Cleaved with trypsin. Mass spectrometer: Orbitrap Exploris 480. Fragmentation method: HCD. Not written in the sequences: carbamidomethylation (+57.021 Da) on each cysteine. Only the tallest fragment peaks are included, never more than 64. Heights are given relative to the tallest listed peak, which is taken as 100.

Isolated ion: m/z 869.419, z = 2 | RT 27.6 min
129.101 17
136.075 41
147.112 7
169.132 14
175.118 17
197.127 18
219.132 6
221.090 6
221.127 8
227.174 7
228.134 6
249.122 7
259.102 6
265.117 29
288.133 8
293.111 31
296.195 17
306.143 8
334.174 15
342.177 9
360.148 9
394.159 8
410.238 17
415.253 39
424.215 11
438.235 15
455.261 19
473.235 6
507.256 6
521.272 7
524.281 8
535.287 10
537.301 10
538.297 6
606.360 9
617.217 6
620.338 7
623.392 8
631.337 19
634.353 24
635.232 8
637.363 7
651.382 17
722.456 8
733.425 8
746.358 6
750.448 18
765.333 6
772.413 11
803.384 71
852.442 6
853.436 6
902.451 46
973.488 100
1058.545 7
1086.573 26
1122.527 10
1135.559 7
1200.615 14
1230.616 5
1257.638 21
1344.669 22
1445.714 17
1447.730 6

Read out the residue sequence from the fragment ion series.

The 2+ precursor ion, m/z 869.419, has neutral mass 1736.823 Da.

y series read C-terminus first; origin at water plus a proton (19.018):
y1 175.118: +156.100 = R
y? 631.337: +456.219 = an unread stretch
y? 746.358: +115.021 = D
y? 803.384: +57.026 = G
y? 902.451: +99.067 = V
y? 973.488: +71.037 = A
y? 1086.573: +113.085 = L/I
y? 1200.615: +114.042 = N
y? 1257.638: +57.023 = G
y? 1344.669: +87.031 = S
y? 1445.714: +101.045 = T
What is left from the last y ion to MH+: 292.12 = a gap that fits E + Y (order open)

Starting from a proton (1.007), the b series reads from the N-terminus:
b2 293.111: +292.104 = a gap that fits E + Y (order open)
b3 394.159: +101.048 = T
b? 765.333: +371.174 = an unread stretch

That gives [292.104]TSGNLAVGD[456.219]R; these steps do not settle the rest. Leu and Ile weigh the same, so both are written L.

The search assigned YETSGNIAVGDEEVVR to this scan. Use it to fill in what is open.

Gap 292.104 -> YE (292.106)
Gap 456.219 -> EEVV (456.222)
Peptide mass: 1736.822 Da (calculated).

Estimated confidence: high
Fragment ions: 175.118 (y1), 631.337 (y5), 746.358 (y6), 803.384 (y7), 902.451 (y8), 973.488 (y9), 1086.573 (y10), 1200.615 (y11), 1257.638 (y12), 1344.669 (y13), 1445.714 (y14), 293.111 (b2), 394.159 (b3), 765.333 (b7), 635.232 (b6-NH3), 265.117 (a2), 228.134 (internal-NI), 259.102 (internal-SGN), 360.148 (internal-TSGN), 136.075 (imm. Y)